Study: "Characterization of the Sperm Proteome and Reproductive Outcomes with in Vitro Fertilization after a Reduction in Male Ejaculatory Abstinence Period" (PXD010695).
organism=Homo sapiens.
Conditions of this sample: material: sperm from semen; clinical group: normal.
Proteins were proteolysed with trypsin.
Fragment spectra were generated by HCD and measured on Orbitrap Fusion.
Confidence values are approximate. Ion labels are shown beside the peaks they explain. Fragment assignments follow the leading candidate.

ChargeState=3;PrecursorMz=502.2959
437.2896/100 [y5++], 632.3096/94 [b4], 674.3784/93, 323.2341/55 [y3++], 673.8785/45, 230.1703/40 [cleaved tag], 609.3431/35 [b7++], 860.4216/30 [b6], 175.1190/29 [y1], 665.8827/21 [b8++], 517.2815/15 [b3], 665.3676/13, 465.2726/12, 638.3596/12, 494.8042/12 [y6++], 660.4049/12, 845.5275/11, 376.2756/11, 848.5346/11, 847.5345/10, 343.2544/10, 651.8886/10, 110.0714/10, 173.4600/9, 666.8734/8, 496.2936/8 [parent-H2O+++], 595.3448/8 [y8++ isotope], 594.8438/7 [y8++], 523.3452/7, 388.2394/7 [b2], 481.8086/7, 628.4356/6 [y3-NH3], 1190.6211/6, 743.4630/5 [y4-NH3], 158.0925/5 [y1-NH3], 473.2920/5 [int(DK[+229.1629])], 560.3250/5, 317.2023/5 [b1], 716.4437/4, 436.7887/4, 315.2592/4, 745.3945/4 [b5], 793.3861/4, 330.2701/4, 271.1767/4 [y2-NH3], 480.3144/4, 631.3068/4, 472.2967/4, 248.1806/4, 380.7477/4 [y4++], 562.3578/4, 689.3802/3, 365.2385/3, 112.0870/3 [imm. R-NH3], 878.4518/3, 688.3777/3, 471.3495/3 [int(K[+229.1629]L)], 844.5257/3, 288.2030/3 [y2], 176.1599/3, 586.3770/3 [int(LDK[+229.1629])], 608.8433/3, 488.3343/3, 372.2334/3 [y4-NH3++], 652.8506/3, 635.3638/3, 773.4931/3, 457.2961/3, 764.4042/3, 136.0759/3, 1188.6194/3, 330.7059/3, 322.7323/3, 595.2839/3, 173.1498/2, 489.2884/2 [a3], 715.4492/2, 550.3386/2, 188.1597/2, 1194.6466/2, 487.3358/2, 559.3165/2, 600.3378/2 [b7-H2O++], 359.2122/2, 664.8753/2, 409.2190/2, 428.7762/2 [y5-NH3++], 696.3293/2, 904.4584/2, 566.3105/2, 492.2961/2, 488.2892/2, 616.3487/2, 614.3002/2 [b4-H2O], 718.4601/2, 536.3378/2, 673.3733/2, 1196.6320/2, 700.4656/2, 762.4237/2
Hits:
1. [+229.1629]-SAEDLDK[+229.1629]LR | 0.99
Modified residues: a TMT 6/10/11-plex tag on the N-terminus and a TMT 6/10/11-plex tag on K7; Molecular formula: C59[13C]8H115N15[15N]2O21; Mass error: -0.3 ppm; Bonds covered: 8 of 8; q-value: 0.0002